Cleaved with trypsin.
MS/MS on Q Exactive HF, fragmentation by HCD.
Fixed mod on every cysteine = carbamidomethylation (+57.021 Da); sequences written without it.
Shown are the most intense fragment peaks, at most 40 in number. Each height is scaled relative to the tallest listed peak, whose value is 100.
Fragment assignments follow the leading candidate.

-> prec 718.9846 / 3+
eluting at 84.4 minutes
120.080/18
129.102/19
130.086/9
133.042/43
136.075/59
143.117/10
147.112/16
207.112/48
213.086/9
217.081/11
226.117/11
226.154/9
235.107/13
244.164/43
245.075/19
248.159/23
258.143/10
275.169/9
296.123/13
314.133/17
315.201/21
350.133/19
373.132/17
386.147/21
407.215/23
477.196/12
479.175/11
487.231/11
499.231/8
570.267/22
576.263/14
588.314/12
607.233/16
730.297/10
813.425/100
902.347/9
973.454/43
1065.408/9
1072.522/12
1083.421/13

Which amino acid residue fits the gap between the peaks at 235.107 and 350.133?
Peak-to-peak difference 115.026; matches aspartate (D), residue mass 115.027.

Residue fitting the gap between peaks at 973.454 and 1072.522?
gap=99.068; residue=valine (V); residue mass=99.068

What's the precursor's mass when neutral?
2153.932 Da, obtained as 3 × (m/z − 1.00728).

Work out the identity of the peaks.
120.080 -> Imm-F, 129.102 -> y1-H2O, 130.086 -> y1-NH3, 133.042 -> Imm-C(cam), 136.075 -> Imm-Y, 147.112 -> y1, 207.112 -> a2, 213.086 -> int. PD, 217.081 -> int. DT, 226.117 -> int. QP, 226.154 -> y2-H2O, 235.107 -> b2, 244.164 -> y2, 245.075 -> int. DE, 296.123 -> int. PDT-H2O, 314.133 -> int. PDT, 315.201 -> y3, 350.133 -> b3, 373.132 -> int. DEQ, 386.147 -> int. CPQ, 407.215 -> y7(2+), 477.196 -> int. PDTY, 479.175 -> b4, 487.231 -> y8(2+), 499.231 -> int. PQCI, 570.267 -> int. PQCIA, 576.263 -> int. PDTYV, 588.314 -> y5, 607.233 -> b5, 813.425 -> y7, 902.347 -> b8-H2O, 973.454 -> y8, 1065.408 -> b9-H2O, 1072.522 -> y9, 1083.421 -> b9

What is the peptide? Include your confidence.
  SFDEQPDTYVCPQCIAPK - 99%

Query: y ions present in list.
y1, y2, y3, y5, y7, y8 and y9.

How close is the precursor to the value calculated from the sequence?
Calculated m/z 718.9872 implies an error of -3.6 ppm.

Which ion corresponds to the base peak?
m/z 813.425: y7, the last 7 residues (PQCIAPK), charge 1+.

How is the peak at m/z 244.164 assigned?
mz=244.164; ion=y2; description=the last 2 residues (PK), charge 1+